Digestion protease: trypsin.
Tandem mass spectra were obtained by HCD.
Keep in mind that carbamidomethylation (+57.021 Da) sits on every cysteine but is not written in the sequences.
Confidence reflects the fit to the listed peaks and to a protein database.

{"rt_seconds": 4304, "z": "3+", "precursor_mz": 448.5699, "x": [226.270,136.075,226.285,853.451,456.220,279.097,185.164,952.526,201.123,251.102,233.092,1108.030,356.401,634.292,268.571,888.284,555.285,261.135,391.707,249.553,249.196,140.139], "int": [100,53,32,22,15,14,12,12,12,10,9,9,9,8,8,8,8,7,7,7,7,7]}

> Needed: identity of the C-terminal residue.
Residue: lysine (K).

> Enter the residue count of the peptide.
12 residues long.

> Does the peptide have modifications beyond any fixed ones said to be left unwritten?
No, none to report.

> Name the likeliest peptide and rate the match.
  YDLVANLVHDGK, probability 0.99

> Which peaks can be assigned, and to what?
136.08,Imm-Y
853.45,y8
456.22,y4
279.10,b2
952.53,y9
251.10,a2
555.29,y5
391.71,y7(2+)

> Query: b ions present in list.
b2.

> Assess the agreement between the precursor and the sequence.
The error is -0.2 ppm relative to the theoretical m/z of 448.5700.